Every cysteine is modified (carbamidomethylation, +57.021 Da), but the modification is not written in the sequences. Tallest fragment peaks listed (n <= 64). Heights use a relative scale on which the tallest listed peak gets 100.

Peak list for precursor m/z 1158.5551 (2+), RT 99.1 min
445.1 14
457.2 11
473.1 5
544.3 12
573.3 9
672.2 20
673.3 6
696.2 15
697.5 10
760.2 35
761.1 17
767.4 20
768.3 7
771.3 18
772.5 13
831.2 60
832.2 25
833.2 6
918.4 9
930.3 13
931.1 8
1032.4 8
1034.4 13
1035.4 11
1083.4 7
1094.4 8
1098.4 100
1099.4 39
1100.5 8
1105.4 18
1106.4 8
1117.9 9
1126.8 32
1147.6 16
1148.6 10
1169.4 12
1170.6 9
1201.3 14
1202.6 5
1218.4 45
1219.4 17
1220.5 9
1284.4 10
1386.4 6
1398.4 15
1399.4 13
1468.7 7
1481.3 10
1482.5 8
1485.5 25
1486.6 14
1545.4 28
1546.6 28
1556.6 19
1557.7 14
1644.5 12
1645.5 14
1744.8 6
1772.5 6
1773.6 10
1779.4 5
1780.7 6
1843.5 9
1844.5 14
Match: VPYIAQVM[+15.9949]NDAPAVASTDYM[+15.9949]K
Reliability: confident, 99%
PTMs: oxidation on M8 and oxidation on M20 | Chemical formula: C101H158N24O34S2 | Precursor error: +6.2 ppm | Bonds covered: 13 of 20 | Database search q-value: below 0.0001 | Precursor neutral mass: 2315.096 Da | Order taken from the database: V1-I4, P12-A13, S16-T17, Y19-K21
Labelled peaks:
mz,ion
457.2,y3 +YM[+15.9949]K
760.2,y6 +STD
831.2,y7 +A
930.3,y8 +V
1098.4,y10 +PA
1169.4,y11 +A
1284.4,y12 +D
1398.4,y13 +N
1545.4,y14 +M[+15.9949]
1644.5,y15 +V
1772.5,y16 +Q
473.1,b4
672.2,b6 +AQ
771.3,b7 +V
918.4,b8 +M[+15.9949]
1032.4,b9 +N
1218.4,b11 +DA
1386.4,b13 +PA
1485.5,b14 +V
1556.6,b15 +A
1744.8,b17 +ST
1468.7,b14-NH3
445.1,a4
673.3,b6 isotope
761.1,y6 isotope
832.2,y7 isotope
931.1,y8 isotope
1099.4,y10 isotope
1170.6,y11 isotope
1219.4,b11 isotope
1399.4,y13 isotope
1486.6,b14 isotope
1557.7,b15 isotope
1645.5,y15 isotope

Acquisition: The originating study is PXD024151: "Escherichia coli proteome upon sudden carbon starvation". Sample source (organism): Escherichia coli. Sample conditions: material: cells. Enzyme: trypsin. MS/MS on LTQ Orbitrap Elite, fragmentation by CID. Fragments were measured at unit resolution, so match them within 0.5 m/z.